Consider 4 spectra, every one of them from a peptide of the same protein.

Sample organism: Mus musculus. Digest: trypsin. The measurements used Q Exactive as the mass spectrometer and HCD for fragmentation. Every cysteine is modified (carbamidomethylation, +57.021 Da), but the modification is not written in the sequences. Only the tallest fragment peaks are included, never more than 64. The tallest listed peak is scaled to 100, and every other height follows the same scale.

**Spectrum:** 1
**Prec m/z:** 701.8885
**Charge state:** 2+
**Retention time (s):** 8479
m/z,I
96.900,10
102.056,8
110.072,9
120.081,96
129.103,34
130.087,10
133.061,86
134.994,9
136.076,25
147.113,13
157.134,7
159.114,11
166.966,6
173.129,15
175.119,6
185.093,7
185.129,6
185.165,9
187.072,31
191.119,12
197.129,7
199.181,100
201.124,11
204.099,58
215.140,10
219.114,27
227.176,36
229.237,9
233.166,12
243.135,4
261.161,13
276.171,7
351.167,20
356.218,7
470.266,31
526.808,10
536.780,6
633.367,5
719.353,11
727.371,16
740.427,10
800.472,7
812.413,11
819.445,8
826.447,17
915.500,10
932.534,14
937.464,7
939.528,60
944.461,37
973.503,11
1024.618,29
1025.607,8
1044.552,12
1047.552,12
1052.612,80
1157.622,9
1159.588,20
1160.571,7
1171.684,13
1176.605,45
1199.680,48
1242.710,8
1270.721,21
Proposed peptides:
1. IIEDLRAQIFAN	99%
Peak assignments: {"immonium E": 102.056, "immonium F": 120.081, "y1": 133.061, "y2-NH3": 187.072, "int(FA-CO)": 191.119, "a2": 199.181, "y2": 204.099, "int(IE-CO)": 215.140, "int(FA)": 219.114, "b2": 227.176, "int(IF-CO)": 233.166, "int(IE)": 243.135, "int(IF)": 261.161, "y3": 351.167, "b3": 356.218, "b8²⁺": 470.266, "b9²⁺": 526.808, "b6": 740.427, "y7": 819.445, "y8-NH3": 915.500, "y8": 932.534, "b8": 939.528, "a9": 1024.618, "y9": 1047.552, "b9": 1052.612, "y10-NH3": 1159.588, "a10": 1171.684, "y10": 1176.605, "b10": 1199.680, "b11": 1270.721}

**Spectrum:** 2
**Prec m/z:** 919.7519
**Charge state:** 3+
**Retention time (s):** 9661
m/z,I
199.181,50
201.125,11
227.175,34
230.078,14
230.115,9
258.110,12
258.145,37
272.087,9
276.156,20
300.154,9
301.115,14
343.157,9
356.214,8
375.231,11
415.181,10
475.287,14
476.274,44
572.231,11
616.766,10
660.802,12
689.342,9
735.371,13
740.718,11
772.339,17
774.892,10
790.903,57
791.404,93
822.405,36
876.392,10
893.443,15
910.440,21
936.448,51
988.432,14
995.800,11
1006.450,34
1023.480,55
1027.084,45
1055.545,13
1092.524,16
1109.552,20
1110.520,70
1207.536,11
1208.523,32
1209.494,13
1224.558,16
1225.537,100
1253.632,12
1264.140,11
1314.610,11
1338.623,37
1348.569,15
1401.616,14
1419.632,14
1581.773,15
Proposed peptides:
1. LLEDGEDFSLNDALDSSNSMQTVQ(deam)K	98%
Peak assignments: {"a2": 199.181, "int(SL)": 201.125, "b2": 227.175, "int(ND)": 230.078, "int(QT)": 230.115, "y2-H2O": 258.145, "y2": 276.156, "int(DAL)": 300.154, "int(NDA)": 301.115, "b3": 356.214, "int(LEDG)": 415.181, "y4": 476.274, "y6": 735.371, "b7": 772.339, "y7": 822.405, "y8": 936.448, "b9-H2O": 988.432, "y9": 1023.480, "y10": 1110.520, "y11-H2O": 1207.536, "y11-NH3": 1208.523, "y11": 1225.537, "y12": 1338.623, "b13-H2O": 1401.616, "b13": 1419.632}

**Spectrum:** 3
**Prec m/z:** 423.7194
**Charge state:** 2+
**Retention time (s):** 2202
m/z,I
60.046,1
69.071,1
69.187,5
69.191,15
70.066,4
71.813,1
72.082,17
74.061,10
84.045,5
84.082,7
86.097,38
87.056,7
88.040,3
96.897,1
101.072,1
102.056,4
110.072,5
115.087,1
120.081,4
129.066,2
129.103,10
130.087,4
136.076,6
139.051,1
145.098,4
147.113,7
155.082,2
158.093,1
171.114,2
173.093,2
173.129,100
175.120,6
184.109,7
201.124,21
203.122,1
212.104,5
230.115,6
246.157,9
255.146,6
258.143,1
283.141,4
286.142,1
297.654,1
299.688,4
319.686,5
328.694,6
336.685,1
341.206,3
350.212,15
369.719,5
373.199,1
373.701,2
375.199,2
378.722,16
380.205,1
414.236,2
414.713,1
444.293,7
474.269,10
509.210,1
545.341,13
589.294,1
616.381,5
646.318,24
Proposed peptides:
1. SLGDVEAR	99%
Peak assignments: {"immonium S": 60.046, "immonium V": 72.082, "immonium E-H2O": 84.045, "immonium L/I": 86.097, "immonium D": 88.040, "immonium E": 102.056, "y1-NH3": 158.093, "int(LG)": 171.114, "a2": 173.129, "y1": 175.120, "b2": 201.124, "y2": 246.157, "b3": 258.143, "int(LGD)": 286.142, "y3": 375.199, "y7²⁺": 380.205, "precursor-H2O²⁺": 414.713, "y4": 474.269, "y5": 589.294, "y6": 646.318}

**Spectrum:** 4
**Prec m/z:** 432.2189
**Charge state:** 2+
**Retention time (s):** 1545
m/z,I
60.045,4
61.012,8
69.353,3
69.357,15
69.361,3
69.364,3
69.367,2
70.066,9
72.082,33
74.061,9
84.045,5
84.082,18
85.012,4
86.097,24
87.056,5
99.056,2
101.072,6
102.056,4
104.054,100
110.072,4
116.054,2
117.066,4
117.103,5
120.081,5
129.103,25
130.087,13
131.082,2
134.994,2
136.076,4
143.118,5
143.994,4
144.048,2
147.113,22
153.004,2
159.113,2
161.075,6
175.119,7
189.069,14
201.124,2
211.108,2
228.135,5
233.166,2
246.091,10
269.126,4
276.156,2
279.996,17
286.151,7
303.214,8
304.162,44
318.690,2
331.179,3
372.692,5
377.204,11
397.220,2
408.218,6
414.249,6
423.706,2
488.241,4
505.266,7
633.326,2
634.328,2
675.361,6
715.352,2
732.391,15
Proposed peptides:
1. MGGIQTEK	99%
Peak assignments: {"immonium T": 74.061, "immonium E-H2O": 84.045, "immonium K-NH3": 84.082, "immonium L/I": 86.097, "immonium Q": 101.072, "immonium E": 102.056, "immonium M": 104.054, "y1-H2O": 129.103, "y1-NH3": 130.087, "y1": 147.113, "a2": 161.075, "b2": 189.069, "int(GGI)": 228.135, "b3": 246.091, "y2": 276.156, "y3": 377.204, "precursor-NH3²⁺": 423.706, "y4-NH3": 488.241, "y4": 505.266, "y7": 732.391}

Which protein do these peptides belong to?
Keratin, type I cytoskeletal 18 (Krt18, P05784).

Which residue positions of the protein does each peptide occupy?
MGGIQTEK (66-73), IIEDLRAQIFAN (125-136), SLGDVEAR (316-323), LLEDGEDFSLNDALDSSNSMQTVQK (376-400).

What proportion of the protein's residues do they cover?
Coverage: 53 of 423 residues, 13%.